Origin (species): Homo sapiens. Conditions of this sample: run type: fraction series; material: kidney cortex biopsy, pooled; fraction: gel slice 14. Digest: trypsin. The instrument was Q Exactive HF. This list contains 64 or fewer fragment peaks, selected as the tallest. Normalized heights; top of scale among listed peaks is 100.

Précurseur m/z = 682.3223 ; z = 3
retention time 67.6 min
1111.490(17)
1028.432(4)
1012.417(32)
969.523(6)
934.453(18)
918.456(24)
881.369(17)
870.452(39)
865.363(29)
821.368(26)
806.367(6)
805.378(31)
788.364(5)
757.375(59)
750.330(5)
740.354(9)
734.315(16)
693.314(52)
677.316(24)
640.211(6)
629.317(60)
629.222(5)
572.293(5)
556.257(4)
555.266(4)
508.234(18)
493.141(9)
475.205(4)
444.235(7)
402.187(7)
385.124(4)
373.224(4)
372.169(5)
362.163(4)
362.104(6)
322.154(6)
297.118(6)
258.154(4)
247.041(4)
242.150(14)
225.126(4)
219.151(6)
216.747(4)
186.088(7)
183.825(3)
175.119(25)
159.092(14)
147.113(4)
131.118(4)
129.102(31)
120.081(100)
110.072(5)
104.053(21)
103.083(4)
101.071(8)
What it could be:
  MKIDDMMFVLQGQWM(+15.99)R	99%
PTMs: oxidation on M15
Chemical formula: C89H141N23O24S4
Theoretical neutral mass: 2043.9403 Da
Precursor error: +2.3 ppm
Matched intensity: 72%
Cleavages seen: 10 of 15
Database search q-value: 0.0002
From protein: Cytochrome b-c1 complex subunit 1, mitochondrial (UQCRC1, P31930)
Organism: Homo sapiens
Order not fixed by the main ion series: M1-I3, D4-M6, G12-Q13
What each peak is: 175.119 [y_1], 322.154 [y_2], 508.234 [y_3], 693.314 [y_5], 821.368 [y_6], 934.453 [y_7], 373.224 [b_3], 734.315 [b_6], 865.363 [b_7], 1012.417 [b_8], 1111.490 [b_9], 556.257 [b_9 2+], 258.154 [y_2-CH4SO], 444.235 [y_3-CH4SO], 572.293 [y_4-CH4SO], 629.317 [y_5-CH4SO], 757.375 [y_6-CH4SO], 870.452 [y_7-CH4SO], 969.523 [y_8-CH4SO], 186.088 [internal QG], 242.150 [internal LQ], 362.104 [internal DDM], 372.169 [internal GQW], 493.141 [internal DDMM], 101.071 [immonium Q], 104.053 [immonium M], 120.081 [immonium F], 159.092 [immonium W]